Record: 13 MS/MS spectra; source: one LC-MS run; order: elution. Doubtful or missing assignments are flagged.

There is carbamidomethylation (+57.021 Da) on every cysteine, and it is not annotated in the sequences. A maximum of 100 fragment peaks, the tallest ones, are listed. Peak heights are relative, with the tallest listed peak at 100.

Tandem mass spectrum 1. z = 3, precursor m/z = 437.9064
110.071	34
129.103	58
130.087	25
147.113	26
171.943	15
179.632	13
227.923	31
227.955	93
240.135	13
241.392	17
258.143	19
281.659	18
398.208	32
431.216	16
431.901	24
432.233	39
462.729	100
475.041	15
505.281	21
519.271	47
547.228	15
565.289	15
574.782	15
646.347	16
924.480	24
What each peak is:
147.113,y1 +K
646.347,y5
431.216,y7^2 +QS
398.208,b7^2
462.729,b8^2 +E
519.271,b9^2 +I
129.103,y1-H2O
130.087,y1-NH3
258.143,y2-NH3
281.659,b5-NH3^2
574.782,b10-NH3^2
431.901,precursor-H2O^3
432.233,precursor-NH3^3
110.071,Imm-H
Candidates, best first:
  HKKGQSEEIQK (probable)
Elemental formula: C55H94N18O19; Cleavages seen: 6 of 10; Observed mass: 1310.697 Da

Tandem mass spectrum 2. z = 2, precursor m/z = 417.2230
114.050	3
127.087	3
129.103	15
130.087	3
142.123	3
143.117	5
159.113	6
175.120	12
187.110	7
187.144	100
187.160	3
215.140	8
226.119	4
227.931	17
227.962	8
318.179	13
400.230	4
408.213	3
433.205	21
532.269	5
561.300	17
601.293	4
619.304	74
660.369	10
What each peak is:
318.179,y3 +GNK
433.205,y4 +D
532.269,y5 +V
619.304,y6 +S
215.140,b2 +TI
129.103,y1-H2O
130.087,y1-NH3
601.293,y6-H2O
187.144,a2
408.213,precursor-H2O^2
Candidates, best first:
  TISVDGNK (probable)
Elemental formula: C34H60N10O14; Cleavages seen: 4 of 7; Observed mass: 832.431 Da

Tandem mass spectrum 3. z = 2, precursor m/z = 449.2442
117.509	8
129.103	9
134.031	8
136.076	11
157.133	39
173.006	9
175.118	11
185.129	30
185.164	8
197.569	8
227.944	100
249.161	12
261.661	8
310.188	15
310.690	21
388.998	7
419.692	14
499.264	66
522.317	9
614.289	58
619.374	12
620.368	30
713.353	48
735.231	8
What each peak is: none
Candidates, best first: unassigned
Observed mass: 896.474 Da

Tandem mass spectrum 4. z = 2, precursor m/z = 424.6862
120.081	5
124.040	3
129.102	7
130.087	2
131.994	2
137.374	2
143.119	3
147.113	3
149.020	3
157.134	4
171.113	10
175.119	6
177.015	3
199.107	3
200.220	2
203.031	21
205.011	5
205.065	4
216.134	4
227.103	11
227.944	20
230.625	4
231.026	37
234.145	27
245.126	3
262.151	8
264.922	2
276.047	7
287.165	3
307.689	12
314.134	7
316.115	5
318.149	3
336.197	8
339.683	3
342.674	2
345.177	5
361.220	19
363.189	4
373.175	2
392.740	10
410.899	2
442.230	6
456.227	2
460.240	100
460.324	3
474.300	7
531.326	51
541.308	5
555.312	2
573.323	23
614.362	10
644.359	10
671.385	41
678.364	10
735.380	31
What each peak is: none
Candidates, best first: no peptide assigned
Observed mass: 847.358 Da
A peptide near this m/z would explain some peaks: LGM(ox)GLVSR [z=2] - b2 171.113, y1 175.119, y2 262.151, b3 318.149, y3 361.220, y4 474.300, y5 531.326, y6 678.364, y7 735.380

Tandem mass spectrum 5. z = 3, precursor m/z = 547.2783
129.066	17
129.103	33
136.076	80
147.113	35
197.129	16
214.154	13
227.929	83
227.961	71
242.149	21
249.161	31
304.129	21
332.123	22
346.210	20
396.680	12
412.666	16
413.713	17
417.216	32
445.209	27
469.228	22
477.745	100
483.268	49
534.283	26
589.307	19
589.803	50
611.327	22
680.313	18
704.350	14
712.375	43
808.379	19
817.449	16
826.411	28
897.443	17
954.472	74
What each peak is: none
Candidates, best first: no peptide assigned
Observed mass: 1638.813 Da

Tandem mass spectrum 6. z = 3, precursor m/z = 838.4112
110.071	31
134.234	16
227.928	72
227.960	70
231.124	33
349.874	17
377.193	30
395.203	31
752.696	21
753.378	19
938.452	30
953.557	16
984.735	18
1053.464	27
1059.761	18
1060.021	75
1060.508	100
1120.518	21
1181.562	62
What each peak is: none
Candidates, best first: no reliable match
Observed mass: 2512.212 Da

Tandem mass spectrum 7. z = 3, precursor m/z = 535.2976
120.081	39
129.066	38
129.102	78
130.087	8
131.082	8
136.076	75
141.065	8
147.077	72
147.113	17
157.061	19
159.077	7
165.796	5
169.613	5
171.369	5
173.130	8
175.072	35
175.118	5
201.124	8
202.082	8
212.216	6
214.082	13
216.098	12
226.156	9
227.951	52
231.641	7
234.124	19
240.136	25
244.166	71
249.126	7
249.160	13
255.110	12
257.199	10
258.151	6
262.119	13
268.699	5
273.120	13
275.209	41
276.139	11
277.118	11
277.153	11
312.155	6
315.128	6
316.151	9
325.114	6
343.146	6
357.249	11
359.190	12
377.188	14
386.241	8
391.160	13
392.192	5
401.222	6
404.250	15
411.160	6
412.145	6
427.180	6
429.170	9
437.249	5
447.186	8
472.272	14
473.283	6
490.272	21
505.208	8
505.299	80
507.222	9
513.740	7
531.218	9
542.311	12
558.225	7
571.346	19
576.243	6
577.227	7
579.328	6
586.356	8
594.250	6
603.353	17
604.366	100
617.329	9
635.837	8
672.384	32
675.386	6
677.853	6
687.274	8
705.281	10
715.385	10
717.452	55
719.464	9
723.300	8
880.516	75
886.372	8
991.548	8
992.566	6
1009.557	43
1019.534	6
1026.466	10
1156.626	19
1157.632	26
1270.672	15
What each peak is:
147.113,y1 +K
244.166,y2 +P
357.249,y3 +I
472.272,y4 +D
571.346,y5 +V
672.384,y6 +T
276.139,b2 +M(ox)K
377.188,b3 +T
490.272,b4 +I
603.353,b5 +L
129.102,y1-H2O
130.087,y1-NH3
226.156,y2-H2O
Candidates, best first:
  M(ox)KTILSNQTVDIPK (probable)
Elemental formula: C69H122N18O23S; Cleavages seen: 10 of 13; Observed mass: 1602.871 Da

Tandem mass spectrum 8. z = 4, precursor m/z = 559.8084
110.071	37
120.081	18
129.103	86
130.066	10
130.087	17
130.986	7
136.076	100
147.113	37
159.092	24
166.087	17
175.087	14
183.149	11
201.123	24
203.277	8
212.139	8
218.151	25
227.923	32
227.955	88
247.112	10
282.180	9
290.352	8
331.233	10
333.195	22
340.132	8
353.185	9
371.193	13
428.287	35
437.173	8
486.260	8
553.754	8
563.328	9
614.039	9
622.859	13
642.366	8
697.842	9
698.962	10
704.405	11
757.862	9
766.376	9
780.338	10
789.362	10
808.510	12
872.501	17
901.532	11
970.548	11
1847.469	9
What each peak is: none
Candidates, best first: unassigned
Observed mass: 2235.204 Da

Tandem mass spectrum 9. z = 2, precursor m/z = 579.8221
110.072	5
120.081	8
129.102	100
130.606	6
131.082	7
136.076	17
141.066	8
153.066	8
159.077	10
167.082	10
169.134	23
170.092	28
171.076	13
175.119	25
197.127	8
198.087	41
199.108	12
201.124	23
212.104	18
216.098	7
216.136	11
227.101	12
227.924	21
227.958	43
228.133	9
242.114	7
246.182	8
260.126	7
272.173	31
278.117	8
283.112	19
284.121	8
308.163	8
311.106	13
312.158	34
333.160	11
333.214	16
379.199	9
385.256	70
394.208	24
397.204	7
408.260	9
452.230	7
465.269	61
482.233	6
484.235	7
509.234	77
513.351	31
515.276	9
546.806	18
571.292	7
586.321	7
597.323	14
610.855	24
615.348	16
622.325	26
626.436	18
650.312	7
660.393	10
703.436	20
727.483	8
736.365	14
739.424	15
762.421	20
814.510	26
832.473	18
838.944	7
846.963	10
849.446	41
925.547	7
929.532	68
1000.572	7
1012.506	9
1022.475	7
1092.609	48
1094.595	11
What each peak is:
246.182,y2 +KV
333.214,y3 +S
703.436,y7
832.473,y8 +E
929.532,y9 +P
465.269,y9^2
1000.572,y10 +A
159.077,b2 +AS
141.066,b2-H2O
212.104,b3-H2O
131.082,a2
Candidates, best first:
  ASAPESGLLSKV (probable)
Elemental formula: C50H87N13O18; Cleavages seen: 6 of 11; Observed mass: 1157.630 Da

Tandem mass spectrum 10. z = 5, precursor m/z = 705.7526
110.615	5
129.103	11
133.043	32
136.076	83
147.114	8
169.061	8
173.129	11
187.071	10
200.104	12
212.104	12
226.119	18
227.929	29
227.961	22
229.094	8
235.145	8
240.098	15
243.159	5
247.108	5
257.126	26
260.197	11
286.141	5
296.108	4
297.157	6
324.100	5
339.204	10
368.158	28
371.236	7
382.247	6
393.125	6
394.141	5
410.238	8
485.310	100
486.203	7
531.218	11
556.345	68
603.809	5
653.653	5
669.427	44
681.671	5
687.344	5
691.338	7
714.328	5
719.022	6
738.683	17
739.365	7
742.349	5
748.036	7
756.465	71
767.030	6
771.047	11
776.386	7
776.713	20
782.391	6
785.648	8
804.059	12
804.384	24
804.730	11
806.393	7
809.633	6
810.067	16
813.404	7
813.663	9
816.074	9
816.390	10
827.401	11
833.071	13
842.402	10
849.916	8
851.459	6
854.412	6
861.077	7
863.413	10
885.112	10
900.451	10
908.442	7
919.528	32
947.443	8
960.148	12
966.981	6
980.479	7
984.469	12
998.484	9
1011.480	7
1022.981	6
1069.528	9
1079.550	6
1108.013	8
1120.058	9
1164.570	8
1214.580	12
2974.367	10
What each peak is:
147.114,y1 +K
260.197,y2 +I
485.310,y4 +PQ
243.159,y4^2
556.345,y5 +A
669.427,y6 +L
756.465,y7 +S
919.528,y8 +Y
1079.550,y9 +C
1120.058,y19^2
885.112,y24^3
187.071,b2 +EG
782.391,b22^3
816.074,b23^3 +T
129.103,y1-H2O
371.236,y3-NH3
776.386,y13-H2O^2
169.061,b2-H2O
240.098,b3-H2O
368.158,b4-H2O
531.218,b5-H2O
1108.013,b21-NH3^2
1164.570,b22-NH3^2
1214.580,b23-H2O^2
200.104,int. AQ
226.119,int. PQ
257.126,int. GAQ
296.108,int. CY-CO
297.157,int. APQ
324.100,int. CY
339.204,int. PQI
410.238,int. LAPQ
133.043,Imm-C(cam)
136.076,Imm-Y
Candidates, best first:
  EGAQYVSHGATGKGNDQVRFELTCYSLAPQIK (probable)
Elemental formula: C153H238N44O50S; Cleavages seen: 12 of 31; Observed mass: 3523.727 Da

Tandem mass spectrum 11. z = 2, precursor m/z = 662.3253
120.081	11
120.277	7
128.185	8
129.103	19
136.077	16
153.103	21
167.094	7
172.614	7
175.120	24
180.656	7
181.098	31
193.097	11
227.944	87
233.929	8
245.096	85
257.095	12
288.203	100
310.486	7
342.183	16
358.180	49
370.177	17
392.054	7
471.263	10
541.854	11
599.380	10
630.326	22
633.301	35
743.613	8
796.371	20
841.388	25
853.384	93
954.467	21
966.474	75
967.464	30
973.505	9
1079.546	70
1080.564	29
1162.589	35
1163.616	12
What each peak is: none
Candidates, best first: no reliable match
Observed mass: 1322.636 Da

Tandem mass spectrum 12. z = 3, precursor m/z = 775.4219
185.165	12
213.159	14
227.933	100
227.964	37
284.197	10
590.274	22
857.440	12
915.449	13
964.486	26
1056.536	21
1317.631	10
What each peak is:
590.274,y5
857.440,y15^2
964.486,y17^2 +VD
1056.536,y19^2 +AI
213.159,b2 +LV
284.197,b3 +A
185.165,a2
Candidates, best first:
  LVAIVDVIDQNRALVDGPCTR (probable)
Elemental formula: C99H170N30O32S; Cleavages seen: 5 of 20; Observed mass: 2323.244 Da

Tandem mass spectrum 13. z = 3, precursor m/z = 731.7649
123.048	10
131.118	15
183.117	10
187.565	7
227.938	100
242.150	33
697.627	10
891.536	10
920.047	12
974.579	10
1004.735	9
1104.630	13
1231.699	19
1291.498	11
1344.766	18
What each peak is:
974.579,y8
1231.699,y10 +QE
1344.766,y11 +L
242.150,b2 +LQ
Candidates, best first:
  LQLGPNLLLQENPKLIYAR (uncertain)
Observed mass: 2192.273 Da

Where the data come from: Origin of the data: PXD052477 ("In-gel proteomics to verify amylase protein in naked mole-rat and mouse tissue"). Organisms in this study: Mus musculus and Heterocephalus glaber. The sample: extract: in-gel tryptic digest. Proteins were subjected to digestion with trypsin. The mass spectrometer used was Orbitrap Exploris 480, with HCD as the fragmentation method.